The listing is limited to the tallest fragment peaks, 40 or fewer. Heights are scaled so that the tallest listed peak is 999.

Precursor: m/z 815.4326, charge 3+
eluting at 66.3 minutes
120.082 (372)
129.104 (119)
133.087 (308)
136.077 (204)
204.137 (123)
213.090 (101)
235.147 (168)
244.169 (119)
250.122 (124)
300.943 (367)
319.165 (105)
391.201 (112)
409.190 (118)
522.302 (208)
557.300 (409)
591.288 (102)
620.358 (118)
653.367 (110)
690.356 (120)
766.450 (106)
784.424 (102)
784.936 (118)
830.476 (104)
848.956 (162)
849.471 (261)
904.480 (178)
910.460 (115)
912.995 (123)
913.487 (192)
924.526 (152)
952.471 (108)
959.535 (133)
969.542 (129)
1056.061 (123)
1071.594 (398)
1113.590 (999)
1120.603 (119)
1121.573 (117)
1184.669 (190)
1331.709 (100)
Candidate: TTLSHLLTGFLM[+15.9949]PDAGDILLDGK
Posterior probability: 0.90
Formula: C109H178N26O35S | Theoretical neutral mass: 2443.2669 Da | Share of listed intensity explained: 47% | Cleavages seen: 9 of 22 | Taxon: Leuconostoc gelidum | Precursor neutral mass: 2443.276 Da
Ion assignments: imm(F) 120.08; y1-H2O 129.10; y2 204.14; int. PD 213.09; y3 319.17; y11²⁺ 557.30; b6 653.37; b7 766.45; y8 830.48; b9 924.53; y20-H2O²⁺ 1056.06; b10 1071.59; y11 1113.59; b11 1184.67; b12 1331.71

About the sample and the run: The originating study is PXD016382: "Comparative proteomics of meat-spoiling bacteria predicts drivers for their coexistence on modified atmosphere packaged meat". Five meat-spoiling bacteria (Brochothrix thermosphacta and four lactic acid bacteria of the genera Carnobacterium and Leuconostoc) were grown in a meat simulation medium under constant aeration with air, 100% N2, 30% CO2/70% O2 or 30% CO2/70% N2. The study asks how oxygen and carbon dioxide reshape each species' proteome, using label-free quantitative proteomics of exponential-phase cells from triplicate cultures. Recorded for this sample: material: bacterial cells; medium: meat simulation medium; time: exponential growth phase. The digest was prepared with trypsin. Instrument: Q Exactive HF-X; fragmentation: HCD.